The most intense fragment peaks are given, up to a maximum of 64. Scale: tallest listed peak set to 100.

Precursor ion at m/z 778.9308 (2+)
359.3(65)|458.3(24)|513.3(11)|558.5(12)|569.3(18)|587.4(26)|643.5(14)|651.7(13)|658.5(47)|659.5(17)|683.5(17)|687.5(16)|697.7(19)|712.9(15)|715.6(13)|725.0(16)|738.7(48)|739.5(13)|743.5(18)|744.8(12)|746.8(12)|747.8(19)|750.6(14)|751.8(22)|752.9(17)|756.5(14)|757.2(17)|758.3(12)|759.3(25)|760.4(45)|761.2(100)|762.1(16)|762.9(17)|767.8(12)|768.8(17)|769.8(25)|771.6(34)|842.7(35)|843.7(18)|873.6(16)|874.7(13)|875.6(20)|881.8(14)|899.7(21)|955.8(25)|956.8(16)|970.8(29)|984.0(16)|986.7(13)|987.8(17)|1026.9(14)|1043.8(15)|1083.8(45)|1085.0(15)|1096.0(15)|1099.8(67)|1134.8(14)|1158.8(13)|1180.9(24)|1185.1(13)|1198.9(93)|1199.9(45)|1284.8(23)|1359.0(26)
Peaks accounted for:
y3 359.3
y4 458.3
y5 587.4
y6 658.5
y6 isotope 659.5
b8-H2O 697.7
b8 715.6
y7 771.6
y8 842.7
y8 isotope 843.7
b10-H2O 881.8
b10 899.7
y9 955.8
y9 isotope 956.8
b11 970.8
y10 1026.9
y11 1083.8
y11 isotope 1085.0
b12 1099.8
b13-H2O 1180.9
b13 1198.9
b13 isotope 1199.9
y14 1359.0
First choice: VVSSTGALALAEVPDK
Chance of being right: 99%
PTMs: none | Elemental formula: C68H117N17O24 | Matched intensity: 48% | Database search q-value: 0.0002 | Precursor neutral mass: 1555.847 Da

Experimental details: The sample is from Selaginella moellendorffii. The sample: run type: fraction series; material: green tissue; extract: native protein extract, size exclusion chromatography; fraction: SEC fraction 03. The protease used was trypsin. The mass spectrometer used for acquisition was Orbitrap Fusion Lumos. The fragment scans are low resolution (about ±0.5 m/z).